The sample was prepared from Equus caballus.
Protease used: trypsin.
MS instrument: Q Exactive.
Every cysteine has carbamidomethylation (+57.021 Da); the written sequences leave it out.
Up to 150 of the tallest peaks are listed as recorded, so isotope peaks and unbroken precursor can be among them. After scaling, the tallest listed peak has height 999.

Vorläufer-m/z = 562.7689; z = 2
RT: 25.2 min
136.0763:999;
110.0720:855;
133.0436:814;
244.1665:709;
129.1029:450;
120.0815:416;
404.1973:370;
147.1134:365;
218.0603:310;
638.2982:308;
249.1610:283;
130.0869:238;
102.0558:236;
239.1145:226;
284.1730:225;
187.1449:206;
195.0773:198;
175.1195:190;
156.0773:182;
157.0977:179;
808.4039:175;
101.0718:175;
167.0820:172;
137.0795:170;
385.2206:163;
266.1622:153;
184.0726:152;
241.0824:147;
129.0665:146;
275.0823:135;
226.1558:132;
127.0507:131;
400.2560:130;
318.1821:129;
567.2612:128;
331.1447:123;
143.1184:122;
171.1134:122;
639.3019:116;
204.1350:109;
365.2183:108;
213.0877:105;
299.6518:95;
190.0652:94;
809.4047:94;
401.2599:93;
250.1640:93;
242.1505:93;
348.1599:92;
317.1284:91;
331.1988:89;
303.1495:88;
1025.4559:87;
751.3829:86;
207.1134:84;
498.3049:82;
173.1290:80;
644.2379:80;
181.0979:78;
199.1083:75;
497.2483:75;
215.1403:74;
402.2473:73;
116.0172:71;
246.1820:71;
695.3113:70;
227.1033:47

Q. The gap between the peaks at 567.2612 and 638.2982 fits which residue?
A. The gap comes to 71.0370. The residue that fits is alanine (A), residue mass 71.0371.

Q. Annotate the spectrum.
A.
m/z 147.1134: y1
m/z 244.1665: y2
m/z 404.1973: y3
m/z 567.2612: y4
m/z 638.2982: y5
m/z 751.3829: y6
m/z 808.4039: y7
m/z 1025.4559: y9
m/z 157.0977: b2
m/z 317.1284: b3
m/z 130.0869: y1-NH3
m/z 226.1558: y2-H2O
m/z 129.1029: a2
m/z 242.1505: internal GIA
m/z 275.0823: internal GCG
m/z 331.1447: internal CGI
m/z 133.0436: imm. C(cam)
m/z 136.0763: imm. Y
m/z 137.0795: imm. Y isotope
m/z 639.3019: y5 isotope
m/z 809.4047: y7 isotope

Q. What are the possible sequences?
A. VGCGIAYCPK
Confidence in the match: confident

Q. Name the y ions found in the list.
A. y1, y2, y3, y4, y5, y6, y7 and y9.

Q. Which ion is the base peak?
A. The signal at m/z 136.0763 is annotated imm. Y: the immonium ion of tyrosine.

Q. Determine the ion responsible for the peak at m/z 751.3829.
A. m/z 751.3829 corresponds to y6, i.e. the last 6 residues (IAYCPK), charge 1+.